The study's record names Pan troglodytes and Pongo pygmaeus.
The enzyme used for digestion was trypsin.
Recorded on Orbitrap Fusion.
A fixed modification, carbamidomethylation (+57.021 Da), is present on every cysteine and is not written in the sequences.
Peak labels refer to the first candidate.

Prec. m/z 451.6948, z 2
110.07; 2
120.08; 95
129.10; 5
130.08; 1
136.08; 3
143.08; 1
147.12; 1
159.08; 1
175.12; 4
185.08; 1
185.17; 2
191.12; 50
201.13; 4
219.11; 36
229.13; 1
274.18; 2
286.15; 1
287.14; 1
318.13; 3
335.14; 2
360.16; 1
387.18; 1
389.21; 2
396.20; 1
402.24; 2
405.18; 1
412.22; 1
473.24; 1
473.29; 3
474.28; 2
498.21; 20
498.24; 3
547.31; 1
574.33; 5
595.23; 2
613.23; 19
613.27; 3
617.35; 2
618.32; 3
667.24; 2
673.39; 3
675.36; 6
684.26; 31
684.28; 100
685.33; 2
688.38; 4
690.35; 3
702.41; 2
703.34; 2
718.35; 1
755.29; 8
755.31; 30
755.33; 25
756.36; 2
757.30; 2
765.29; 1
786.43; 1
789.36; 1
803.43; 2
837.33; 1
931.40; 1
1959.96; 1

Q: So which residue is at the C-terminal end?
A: That is arginine (R).

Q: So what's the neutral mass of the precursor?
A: By the relation M = (m/z − 1.00728) × 2, M is 901.375 Da.

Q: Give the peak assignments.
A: y1 = 175.12 | y2 = 335.14 | y3 = 498.21 | y4 = 613.23 | y5 = 684.28 | y6 = 755.31 | b2 = 219.11 | b4 = 405.18 | y2-NH3 = 318.13 | y4-H2O = 595.23 | y5-NH3 = 667.24 | a2 = 191.12 | internal-AA = 143.08 | F immonium = 120.08 | Y immonium = 136.08

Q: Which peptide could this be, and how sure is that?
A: FAAN[+0.9840]YCR
Confidence: 99%
Competing matches: none close

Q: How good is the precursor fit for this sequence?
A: Error -0.2 ppm vs. calculated m/z 451.6949.

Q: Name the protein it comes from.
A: Pyruvate dehydrogenase E1 component subunit alpha (PDHA2, H2QPX0, Pan troglodytes), residues 319 to 325; it is shared, with other genes numbering 1.

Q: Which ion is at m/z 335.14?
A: m/z: 335.14 | Ion: y2 | Description: the last 2 residues (CR), charge 1+

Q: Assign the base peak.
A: m/z 684.28, ion y5, the last 5 residues (ANYCR), charge 1+.